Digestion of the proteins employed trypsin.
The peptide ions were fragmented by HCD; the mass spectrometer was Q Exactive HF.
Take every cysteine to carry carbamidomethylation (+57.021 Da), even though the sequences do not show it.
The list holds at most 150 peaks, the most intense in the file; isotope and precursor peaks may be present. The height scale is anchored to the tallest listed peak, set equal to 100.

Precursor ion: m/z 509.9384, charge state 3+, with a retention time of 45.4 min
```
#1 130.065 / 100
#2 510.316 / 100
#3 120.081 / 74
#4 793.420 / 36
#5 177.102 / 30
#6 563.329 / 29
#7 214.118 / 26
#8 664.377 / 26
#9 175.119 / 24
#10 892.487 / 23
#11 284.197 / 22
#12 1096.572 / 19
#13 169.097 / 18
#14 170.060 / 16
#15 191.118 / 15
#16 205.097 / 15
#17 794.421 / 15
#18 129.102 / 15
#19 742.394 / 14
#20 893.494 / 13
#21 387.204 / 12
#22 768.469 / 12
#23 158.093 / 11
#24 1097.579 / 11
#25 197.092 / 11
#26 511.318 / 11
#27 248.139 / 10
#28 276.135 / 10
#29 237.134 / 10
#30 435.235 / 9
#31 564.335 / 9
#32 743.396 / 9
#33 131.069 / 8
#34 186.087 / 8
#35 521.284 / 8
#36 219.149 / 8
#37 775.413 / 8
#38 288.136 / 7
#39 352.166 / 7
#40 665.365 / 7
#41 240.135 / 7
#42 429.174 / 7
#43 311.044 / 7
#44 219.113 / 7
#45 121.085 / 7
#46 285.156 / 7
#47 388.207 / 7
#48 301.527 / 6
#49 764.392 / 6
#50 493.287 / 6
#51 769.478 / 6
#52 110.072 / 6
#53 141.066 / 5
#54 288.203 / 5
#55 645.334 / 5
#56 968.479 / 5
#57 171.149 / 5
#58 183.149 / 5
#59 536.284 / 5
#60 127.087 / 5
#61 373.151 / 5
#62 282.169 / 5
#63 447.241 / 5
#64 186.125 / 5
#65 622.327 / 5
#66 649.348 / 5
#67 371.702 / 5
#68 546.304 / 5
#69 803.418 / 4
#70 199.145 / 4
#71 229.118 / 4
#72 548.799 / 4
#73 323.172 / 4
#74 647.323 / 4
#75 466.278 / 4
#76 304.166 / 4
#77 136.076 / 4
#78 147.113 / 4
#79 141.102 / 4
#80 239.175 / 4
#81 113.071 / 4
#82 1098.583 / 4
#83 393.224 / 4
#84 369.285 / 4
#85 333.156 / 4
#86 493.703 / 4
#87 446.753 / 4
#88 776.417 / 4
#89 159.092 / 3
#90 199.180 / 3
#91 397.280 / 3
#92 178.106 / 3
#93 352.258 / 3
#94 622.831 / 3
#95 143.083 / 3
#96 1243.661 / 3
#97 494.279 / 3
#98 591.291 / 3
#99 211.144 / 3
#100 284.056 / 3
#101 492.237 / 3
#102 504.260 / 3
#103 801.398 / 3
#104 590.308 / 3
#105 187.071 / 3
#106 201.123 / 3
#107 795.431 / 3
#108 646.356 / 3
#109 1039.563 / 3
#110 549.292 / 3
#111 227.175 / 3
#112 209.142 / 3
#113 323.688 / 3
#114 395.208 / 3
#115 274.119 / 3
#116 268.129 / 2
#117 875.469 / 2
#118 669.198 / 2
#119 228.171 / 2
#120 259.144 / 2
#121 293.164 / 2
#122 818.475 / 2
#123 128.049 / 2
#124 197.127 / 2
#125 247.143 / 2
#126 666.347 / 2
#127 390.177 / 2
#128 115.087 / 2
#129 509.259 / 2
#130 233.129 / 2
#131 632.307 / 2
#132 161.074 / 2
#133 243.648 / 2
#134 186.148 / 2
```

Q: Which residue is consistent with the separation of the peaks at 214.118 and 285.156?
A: Spacing 71.038 -> alanine (A), residue mass 71.037.

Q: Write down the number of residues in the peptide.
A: The peptide has 13 residues.

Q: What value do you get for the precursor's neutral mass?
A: (m/z − 1.00728) × 3 = 1526.793 Da.

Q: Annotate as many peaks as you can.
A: 120.081 -> F immonium, 121.085 -> F immonium isotope, 129.102 -> y(1)-H2O, 136.076 -> Y immonium, 147.113 -> y(1), 186.125 -> a(2), 197.092 -> b(2)-NH3, 214.118 -> b(2), 268.129 -> b(3)-NH3, 276.135 -> AFG internal, 282.169 -> y(4)(2+), 285.156 -> b(3), 304.166 -> GFV internal, 323.688 -> y(5)-H2O(2+), 333.156 -> NAF internal, 352.166 -> FGF internal, 390.177 -> NAFG internal, 446.753 -> y(7)(2+), 466.278 -> y(3), 504.260 -> p-NH3(3+), 546.304 -> y(4)-NH3, 548.799 -> y(9)(2+), 563.329 -> y(4), 564.335 -> y(4) isotope, 622.327 -> y(10)(2+), 622.831 -> y(10)(2+) isotope, 664.377 -> y(5), 775.413 -> y(6)-H2O, 776.417 -> y(6)-H2O isotope, 793.420 -> y(6), 794.421 -> y(6) isotope, 795.431 -> y(6) 2nd isotope, 875.469 -> y(7)-NH3, 892.487 -> y(7), 893.494 -> y(7) isotope, 1039.563 -> y(8), 1096.572 -> y(9), 1097.579 -> y(9) isotope, 1098.583 -> y(9) 2nd isotope, 1243.661 -> y(10)

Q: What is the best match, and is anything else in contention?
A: {"VNAFGFVETPYRK": 0.99}